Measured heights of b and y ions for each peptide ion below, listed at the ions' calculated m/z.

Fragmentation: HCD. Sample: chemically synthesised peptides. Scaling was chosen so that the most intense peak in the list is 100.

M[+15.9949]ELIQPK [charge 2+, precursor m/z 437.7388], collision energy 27
147.113  25 <y(1)>, 244.166  100 <y(2)>, 277.085  38 <b(2)>, 299.700  4 <y(5)(2+)>, 372.224  23 <y(3)>
390.169  40 <b(3)>, 485.308  69 <y(4)>, 503.253  9 <b(4)>, 598.392  76 <y(5)>, 631.312  4 <b(5)>
727.435  24 <y(6)>

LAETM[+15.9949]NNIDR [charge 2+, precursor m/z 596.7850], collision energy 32
175.119  40 <y(1)>, 185.128  100 <b(2)>, 290.146  41 <y(2)>, 314.171  16 <b(3)>, 389.679  11 <y(6)(2+)>
403.230  23 <y(3)>, 415.219  4 <b(4)>, 440.203  30 <y(7)(2+)>, 504.724  5 <y(8)(2+)>, 517.273  26 <y(4)>
540.243  8 <y(9)(2+)>, 562.254  2 <b(5)>, 631.316  66 <y(5)>, 778.351  42 <y(6)>, 790.340  1 <b(7)>
879.399  74 <y(7)>, 1008.441  63 <y(8)>, 1079.479  35 <y(9)>

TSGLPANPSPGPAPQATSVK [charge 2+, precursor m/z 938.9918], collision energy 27
147.113  2 <y(1)>, 246.108  8 <b(3)>, 246.181  1 <y(2)>, 333.213  3 <y(3)>, 359.193  8 <b(4)>
434.261  3 <y(4)>, 456.245  2 <b(5)>, 505.298  2 <y(5)>, 526.790  4 <y(11)(2+)>, 527.282  6 <b(6)>
570.306  2 <y(12)(2+)>, 618.833  6 <y(13)(2+)>, 641.325  14 <b(7)>, 675.854  7 <y(14)(2+)>, 730.409  11 <y(7)>
738.378  2 <b(8)>, 759.899  100 <y(16)(2+)>, 816.441  5 <y(17)(2+)>, 825.410  7 <b(9)>, 844.952  4 <y(18)(2+)>
898.499  5 <y(9)>, 955.521  3 <y(10)>, 1052.573  44 <y(11)>, 1139.605  8 <y(12)>, 1147.574  3 <b(13)>
1236.658  75 <y(13)>, 1350.701  9 <y(14)>, 1421.738  4 <y(15)>, 1518.791  19 <y(16)>

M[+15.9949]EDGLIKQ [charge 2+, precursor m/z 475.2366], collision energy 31
147.076  99 <y(1)>, 275.171  100 <y(2)>, 277.085  23 <b(2)>, 388.255  22 <y(3)>, 392.112  17 <b(3)>
449.134  23 <b(4)>, 558.361  21 <y(5)>, 562.218  21 <b(5)>, 673.388  31 <y(6)>, 675.302  6 <b(6)>
802.430  8 <y(7)>

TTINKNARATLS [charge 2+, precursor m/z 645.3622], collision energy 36
106.050  2 <y(1)>, 203.103  41 <b(2)>, 219.134  4 <y(2)>, 316.187  2 <b(3)>, 430.230  2 <b(4)>
430.751  7 <y(8)(2+)>, 450.257  3 <b(8)(2+)>, 485.775  1 <b(9)(2+)>, 487.773  14 <y(9)(2+)>, 536.299  6 <b(10)(2+)>
544.315  9 <y(10)(2+)>, 547.320  8 <y(5)>, 592.841  3 <b(11)(2+)>, 594.838  6 <y(11)(2+)>, 618.357  25 <y(6)>
732.400  73 <y(7)>, 743.405  2 <b(7)>, 860.495  50 <y(8)>, 899.506  2 <b(8)>, 970.543  1 <b(9)>
974.538  100 <y(9)>, 1071.591  4 <b(10)>, 1087.622  36 <y(10)>, 1188.670  2 <y(11)>

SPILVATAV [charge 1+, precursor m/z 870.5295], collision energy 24
290.171  2 <y(3)>, 298.176  15 <b(3)>, 361.208  2 <y(4)>, 411.260  51 <b(4)>, 460.277  9 <y(5)>
510.329  100 <b(5)>, 573.361  9 <y(6)>, 581.366  100 <b(6)>, 682.413  63 <b(7)>, 753.451  71 <b(8)>

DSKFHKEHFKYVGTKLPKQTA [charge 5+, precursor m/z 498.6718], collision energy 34
191.103  23 <y(2)>, 203.066  7 <b(2)>, 272.658  33 <y(5)(2+)>, 308.148  3 <b(5)(2+)>, 315.191  2 <y(9)(3+)>
319.161  16 <y(3)>, 329.200  5 <y(6)(2+)>, 331.161  5 <b(3)>, 372.195  6 <b(6)(2+)>, 428.888  16 <b(10)(3+)>
436.717  4 <b(7)(2+)>, 447.256  16 <y(4)>, 472.282  12 <y(9)(2+)>, 494.289  2 <y(13)(3+)>, 505.246  13 <b(8)(2+)>
516.265  7 <b(12)(3+)>, 535.272  5 <b(13)(3+)>, 539.975  2 <y(14)(3+)>, 544.309  100 <y(5)>, 568.955  6 <b(14)(3+)>
578.780  14 <b(9)(2+)>, 603.348  6 <y(11)(2+)>, 611.653  13 <b(15)(3+)>, 615.289  7 <b(5)>, 642.828  10 <b(10)(2+)>
649.348  4 <b(16)(3+)>, 657.393  10 <y(6)>, 671.374  2 <y(17)(3+)>, 724.359  6 <b(11)(2+)>, 743.383  4 <b(6)>
773.894  5 <b(12)(2+)>, 802.404  4 <b(13)(2+)>, 852.928  9 <b(14)(2+)>, 1009.485  2 <b(8)>

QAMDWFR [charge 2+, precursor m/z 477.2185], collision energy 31
175.119  30 <y(1)>, 200.103  8 <b(2)>, 322.187  47 <y(2)>, 377.671  3 <y(5)(2+)>, 508.267  100 <y(3)>
623.294  99 <y(4)>, 754.334  82 <y(5)>, 825.371  23 <y(6)>

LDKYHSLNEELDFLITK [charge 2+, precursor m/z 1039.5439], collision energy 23
248.160  48 <y(2)>, 357.213  11 <b(3)>, 361.245  28 <y(3)>, 474.329  11 <y(4)>, 520.277  38 <b(4)>
621.397  65 <y(5)>, 657.336  51 <b(5)>, 729.349  6 <b(12)(2+)>, 736.424  7 <y(6)>, 779.909  7 <y(13)(2+)>
802.883  8 <b(13)(2+)>, 849.508  9 <y(7)>, 857.452  29 <b(7)>, 859.425  48 <b(14)(2+)>, 861.441  32 <y(14)(2+)>
915.967  63 <b(15)(2+)>, 925.488  100 <y(15)(2+)>, 966.491  50 <b(16)(2+)>, 971.495  18 <b(8)>, 1221.636  25 <y(10)>
1229.580  7 <b(10)>, 1334.720  9 <y(11)>, 1421.752  46 <y(12)>, 1457.691  37 <b(12)>, 1558.811  20 <y(13)>

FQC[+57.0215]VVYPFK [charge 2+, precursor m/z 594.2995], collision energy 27
147.113  7 <y(1)>, 276.134  43 <b(2)>, 294.181  3 <y(2)>, 391.234  40 <y(3)>, 436.165  12 <b(3)>
456.736  4 <y(7)(2+)>, 520.765  6 <y(8)(2+)>, 535.233  5 <b(4)>, 554.297  26 <y(4)>, 634.302  3 <b(5)>
653.366  17 <y(5)>, 752.434  19 <y(6)>, 797.365  2 <b(6)>, 912.465  100 <y(7)>, 1040.523  4 <y(8)>
1041.486  2 <b(8)>

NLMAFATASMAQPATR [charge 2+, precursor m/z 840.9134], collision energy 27
175.119  13 <y(1)>, 228.134  38 <b(2)>, 276.167  3 <y(2)>, 359.175  51 <b(3)>, 430.212  31 <b(4)>
444.257  84 <y(4)>, 572.315  33 <y(5)>, 577.280  17 <b(5)>, 643.352  34 <y(6)>, 648.317  8 <b(6)>
749.365  7 <b(7)>, 774.393  30 <y(7)>, 861.425  93 <y(8)>, 907.434  4 <b(9)>, 932.462  73 <y(9)>
1033.510  100 <y(10)>, 1104.547  84 <y(11)>, 1251.615  80 <y(12)>, 1322.652  49 <y(13)>, 1453.693  19 <y(14)>